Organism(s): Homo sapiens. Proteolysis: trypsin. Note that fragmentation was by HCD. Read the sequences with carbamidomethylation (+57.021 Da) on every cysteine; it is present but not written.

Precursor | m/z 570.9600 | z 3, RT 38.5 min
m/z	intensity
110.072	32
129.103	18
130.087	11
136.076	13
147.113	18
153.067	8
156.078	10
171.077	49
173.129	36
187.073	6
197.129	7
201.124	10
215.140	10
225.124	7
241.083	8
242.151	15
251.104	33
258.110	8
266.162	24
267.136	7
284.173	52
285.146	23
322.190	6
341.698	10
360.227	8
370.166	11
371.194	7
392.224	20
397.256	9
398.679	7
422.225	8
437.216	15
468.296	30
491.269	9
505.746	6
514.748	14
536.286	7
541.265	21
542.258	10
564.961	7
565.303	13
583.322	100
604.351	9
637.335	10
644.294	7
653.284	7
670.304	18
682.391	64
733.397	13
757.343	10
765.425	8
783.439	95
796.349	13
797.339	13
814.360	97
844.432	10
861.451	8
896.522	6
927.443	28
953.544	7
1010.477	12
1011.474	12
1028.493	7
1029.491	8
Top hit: [+42.0106]-ELQEESGLTVDALHK
Confidence: 99%
Other contenders: none found
Calculated mass: 1709.8472 Da
Bond coverage: 10 of 14
Protein match: Oxidized purine nucleoside triphosphate hydrolase (NUDT1, P36639)
Position in protein: 52-66
Organism: Homo sapiens
Precursor neutral mass: 1709.858 Da
What each peak is:
ion	m/z
imm H	110.072
y1-H2O	129.103
y1-NH3	130.087
y1	147.113
int TV-CO	173.129
int DA	187.073
int LT-H2O	197.129
int TV	201.124
int LT	215.140
int LQ	242.151
int QE	258.110
y2-H2O	266.162
b2-H2O	267.136
y2	284.173
b2	285.146
int ALH	322.190
y6 2+	341.698
int LQE	371.194
y7 2+	392.224
y3	397.256
int DALH	437.216
y4	468.296
y5	583.322
b5-H2O	653.284
y6	682.391
y7-H2O	765.425
y7	783.439
b7-H2O	797.339
y8	896.522
y9	953.544
b9-H2O	1011.474